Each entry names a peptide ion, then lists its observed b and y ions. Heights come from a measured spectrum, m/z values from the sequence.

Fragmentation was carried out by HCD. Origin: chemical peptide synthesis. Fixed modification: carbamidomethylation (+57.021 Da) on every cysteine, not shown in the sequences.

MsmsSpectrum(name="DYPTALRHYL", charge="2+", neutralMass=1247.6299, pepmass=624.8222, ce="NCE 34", peaks=[
    (132.102,6,"y1"),
    (279.098,11,"b2"),
    (295.165,14,"y2"),
    (386.727,3,"y6++"),
    (432.224,6,"y3"),
    (437.251,10,"y7++"),
    (477.743,3,"b8++"),
    (485.777,100,"y8++"),
    (567.309,9,"y9++"),
    (588.325,10,"y4"),
    (701.409,17,"y5"),
    (772.446,36,"y6"),
    (817.420,5,"b7"),
    (873.494,52,"y7"),
    (954.479,7,"b8"),
    (970.547,72,"y8")
])

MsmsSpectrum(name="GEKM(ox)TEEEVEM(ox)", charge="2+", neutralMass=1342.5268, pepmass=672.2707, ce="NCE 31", peaks=[
    (166.053,100,"y1"),
    (187.071,3,"b2"),
    (295.096,51,"y2"),
    (315.166,6,"b3"),
    (394.164,14,"y3"),
    (411.171,1,"b7++"),
    (462.202,6,"b4"),
    (475.692,7,"b8++"),
    (523.207,4,"y4"),
    (525.226,3,"b9++"),
    (563.249,7,"b5"),
    (589.748,1,"b10++"),
    (652.249,3,"y5"),
    (692.292,11,"b6"),
    (781.292,1,"y6"),
    (821.335,9,"b7"),
    (950.377,21,"b8"),
    (1049.446,24,"b9"),
    (1157.470,1,"y9"),
    (1178.488,15,"b10")
])

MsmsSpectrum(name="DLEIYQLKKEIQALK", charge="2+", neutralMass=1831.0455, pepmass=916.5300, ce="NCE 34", peaks=[
    (147.113,13,"y1"),
    (229.118,52,"b2"),
    (260.197,14,"y2"),
    (331.234,15,"y3"),
    (358.161,100,"b3"),
    (459.293,9,"y4"),
    (471.245,25,"b4"),
    (535.850,1,"y9++"),
    (572.377,8,"y5"),
    (599.880,2,"y10++"),
    (630.845,1,"b10++"),
    (634.308,8,"b5"),
    (681.411,13,"y11++"),
    (687.387,1,"b11++"),
    (701.419,10,"y6"),
    (737.953,9,"y12++"),
    (751.417,1,"b12++"),
    (762.367,4,"b6"),
    (786.935,2,"b13++"),
    (802.475,4,"y13++"),
    (829.514,17,"y7"),
    (843.477,2,"b14++"),
    (859.017,4,"y14++"),
    (875.451,3,"b7"),
    (957.609,14,"y8"),
    (1070.693,11,"y9"),
    (1131.641,2,"b9"),
    (1198.752,7,"y10"),
    (1260.683,3,"b10"),
    (1361.815,8,"y11"),
    (1373.767,1,"b11"),
    (1474.899,1,"y12"),
    (1501.826,1,"b12")
])

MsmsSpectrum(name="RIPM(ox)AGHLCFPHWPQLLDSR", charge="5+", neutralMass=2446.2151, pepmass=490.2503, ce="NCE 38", peaks=[
    (175.119,21,"y1"),
    (245.635,3,"y4++"),
    (262.151,100,"y2"),
    (270.192,12,"b2"),
    (377.178,55,"y3"),
    (390.203,16,"b7++"),
    (446.745,6,"b8++"),
    (478.569,8,"b12+++"),
    (490.262,58,"y4"),
    (514.281,3,"b4"),
    (526.760,19,"b9++"),
    (540.596,4,"b13+++"),
    (572.947,7,"b14+++"),
    (600.294,17,"b10++"),
    (603.346,12,"y5"),
    (642.339,6,"b6"),
    (648.821,5,"b11++"),
    (717.350,27,"b12++"),
    (779.398,7,"b7"),
    (810.390,4,"b13++"),
    (1199.581,5,"b10")
])

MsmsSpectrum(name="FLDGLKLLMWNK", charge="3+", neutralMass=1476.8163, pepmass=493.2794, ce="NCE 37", peaks=[
    (147.113,36,"y1"),
    (261.156,100,"y2"),
    (261.160,100,"b2"),
    (376.187,5,"b3"),
    (433.208,4,"b4"),
    (447.235,53,"y3"),
    (466.773,15,"y7++"),
    (516.302,4,"b9++"),
    (523.315,1,"y8++"),
    (546.292,1,"b5"),
    (551.826,14,"y9++"),
    (578.276,48,"y4"),
    (609.339,15,"y10++"),
    (609.341,15,"b10++"),
    (665.881,6,"y11++"),
    (691.360,45,"y5"),
    (804.444,45,"y6"),
    (900.555,2,"b8"),
    (932.539,25,"y7"),
    (1102.644,2,"y9")
])